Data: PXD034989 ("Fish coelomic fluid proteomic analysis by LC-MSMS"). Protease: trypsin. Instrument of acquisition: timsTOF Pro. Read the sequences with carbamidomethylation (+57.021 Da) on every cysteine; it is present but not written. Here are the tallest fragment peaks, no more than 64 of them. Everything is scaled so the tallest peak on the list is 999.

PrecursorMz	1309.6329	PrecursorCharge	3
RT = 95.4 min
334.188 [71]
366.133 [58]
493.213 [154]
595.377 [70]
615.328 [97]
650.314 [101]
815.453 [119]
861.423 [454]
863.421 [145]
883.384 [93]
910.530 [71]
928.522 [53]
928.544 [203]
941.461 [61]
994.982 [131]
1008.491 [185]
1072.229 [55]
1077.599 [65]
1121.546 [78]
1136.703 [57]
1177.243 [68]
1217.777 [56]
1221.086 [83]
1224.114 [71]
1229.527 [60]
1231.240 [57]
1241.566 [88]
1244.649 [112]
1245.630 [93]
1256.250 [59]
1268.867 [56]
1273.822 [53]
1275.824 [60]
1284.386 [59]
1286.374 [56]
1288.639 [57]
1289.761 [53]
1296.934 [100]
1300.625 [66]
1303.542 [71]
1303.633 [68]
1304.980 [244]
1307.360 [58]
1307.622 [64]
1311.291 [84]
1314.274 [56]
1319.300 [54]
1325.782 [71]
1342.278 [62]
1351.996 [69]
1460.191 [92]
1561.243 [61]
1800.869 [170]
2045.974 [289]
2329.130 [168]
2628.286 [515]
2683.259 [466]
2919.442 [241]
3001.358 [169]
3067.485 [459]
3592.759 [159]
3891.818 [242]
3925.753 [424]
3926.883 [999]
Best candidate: LSLDSVSLLGGSDPPCSPVGSTPSFAVYQFPVTACGTR, 90%
Molecular formula: C172H268N44O57S2
Theoretical neutral mass: 3925.8866 Da
Precursor error: -2.5 ppm
Share of listed intensity explained: 51%
Order taken from the database: L1-V6, S7-L8, G10-D13, P14-C16, P18-V19, S21-T22, P23-V27, Y28-Q29, P31-A34, C35-R38
Ions assigned: parent 3926.883 | b27 2628.286 | y25 2683.259 | y8 861.423 | y19 2045.974 | b29 2919.442 | b9 928.544 | y9 1008.491 | y16 1800.869 | y22 2329.130 | y4 493.213 | y18²⁺ 994.982 | b8 815.453 | b13 1244.649 | y11²⁺ 650.314 | b6 615.328 | y21²⁺ 1121.546 | b9-H2O 910.530 | parent-H2O³⁺ 1303.633